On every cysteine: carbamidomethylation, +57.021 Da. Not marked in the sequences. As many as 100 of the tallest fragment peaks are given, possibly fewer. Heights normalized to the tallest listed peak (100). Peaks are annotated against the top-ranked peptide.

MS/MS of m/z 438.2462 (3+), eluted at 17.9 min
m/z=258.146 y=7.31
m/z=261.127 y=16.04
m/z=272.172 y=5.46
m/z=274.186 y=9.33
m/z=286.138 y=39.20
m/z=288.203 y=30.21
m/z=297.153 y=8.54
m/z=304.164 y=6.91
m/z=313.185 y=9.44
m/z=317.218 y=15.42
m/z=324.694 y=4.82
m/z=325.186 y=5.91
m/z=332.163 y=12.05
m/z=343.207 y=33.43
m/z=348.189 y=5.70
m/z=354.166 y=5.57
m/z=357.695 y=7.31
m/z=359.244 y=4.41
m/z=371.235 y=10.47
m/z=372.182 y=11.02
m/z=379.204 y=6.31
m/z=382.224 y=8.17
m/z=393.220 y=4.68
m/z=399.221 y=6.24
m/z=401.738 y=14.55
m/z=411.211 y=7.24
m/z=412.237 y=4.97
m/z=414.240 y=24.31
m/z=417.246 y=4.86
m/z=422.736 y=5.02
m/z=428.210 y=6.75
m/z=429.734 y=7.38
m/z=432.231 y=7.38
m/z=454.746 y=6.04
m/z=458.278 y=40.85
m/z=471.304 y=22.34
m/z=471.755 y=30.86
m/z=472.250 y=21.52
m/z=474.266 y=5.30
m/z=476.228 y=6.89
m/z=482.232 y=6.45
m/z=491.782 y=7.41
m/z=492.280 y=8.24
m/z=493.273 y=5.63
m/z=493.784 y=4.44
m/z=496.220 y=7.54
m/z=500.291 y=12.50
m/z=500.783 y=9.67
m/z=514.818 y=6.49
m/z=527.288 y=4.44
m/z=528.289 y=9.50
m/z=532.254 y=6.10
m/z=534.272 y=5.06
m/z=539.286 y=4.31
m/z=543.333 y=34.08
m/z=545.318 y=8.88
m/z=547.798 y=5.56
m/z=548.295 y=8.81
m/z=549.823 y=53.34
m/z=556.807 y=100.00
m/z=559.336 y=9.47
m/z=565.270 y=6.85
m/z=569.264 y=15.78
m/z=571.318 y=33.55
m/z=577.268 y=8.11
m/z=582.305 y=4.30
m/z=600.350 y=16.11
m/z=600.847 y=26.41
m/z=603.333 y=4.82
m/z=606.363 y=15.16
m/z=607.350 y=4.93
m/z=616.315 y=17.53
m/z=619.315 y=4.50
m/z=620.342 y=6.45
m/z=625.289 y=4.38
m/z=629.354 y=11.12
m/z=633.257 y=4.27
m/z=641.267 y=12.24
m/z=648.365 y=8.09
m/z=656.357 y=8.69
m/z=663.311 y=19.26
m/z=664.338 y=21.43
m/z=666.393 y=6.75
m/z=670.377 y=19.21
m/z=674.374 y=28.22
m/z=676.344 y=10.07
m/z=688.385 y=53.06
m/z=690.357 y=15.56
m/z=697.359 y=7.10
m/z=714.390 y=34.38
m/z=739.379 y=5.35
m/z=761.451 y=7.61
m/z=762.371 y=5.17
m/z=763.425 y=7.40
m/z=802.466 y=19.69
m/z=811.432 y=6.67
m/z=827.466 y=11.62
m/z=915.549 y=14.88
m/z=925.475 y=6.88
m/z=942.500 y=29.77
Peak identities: {"b3": 258.146, "GID internal": 286.138, "y3": 343.207, "y6++": 357.695, "b4": 371.235, "LGID internal": 399.221, "y7++": 414.240, "y4": 471.304, "y8++": 471.755, "y9++": 528.289, "y10-H2O++": 547.798, "y10-NH3++": 548.295, "y10++": 556.807, "y5": 600.350, "y6-NH3": 697.359, "y6": 714.390, "y7": 827.466, "y8-NH3": 925.475, "y8": 942.500}
Putative IDs:
1) SLGIDLNEKPAR [99%]
Modifications: none | Calculated monoisotopic mass: 1311.7147 Da | Bonds covered: 8 of 11 | Protein match: Type I-C CRISPR-associated protein Cas7/Csd2 (cas7c, A0A7Y4MQI1) | Protein positions: 85-96 | Organism: Myxococcus xanthus | Neutral mass: 1311.717 Da | Order taken from the database: S1-L2, P10-R12

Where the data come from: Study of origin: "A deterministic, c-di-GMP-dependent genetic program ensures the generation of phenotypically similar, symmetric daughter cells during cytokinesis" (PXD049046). Sample: Myxococcus xanthus. Sample details: material: cells; treatment: biotin 100 µM and cephalexin 35 µg/ml; time: 4 h; medium: 1% CTT liquid medium; extract: streptavidin enrichment of biotinylated proteins, on-bead tryptic digest. Enzyme: trypsin. Which instrument and fragmentation? Orbitrap Exploris 480 and HCD.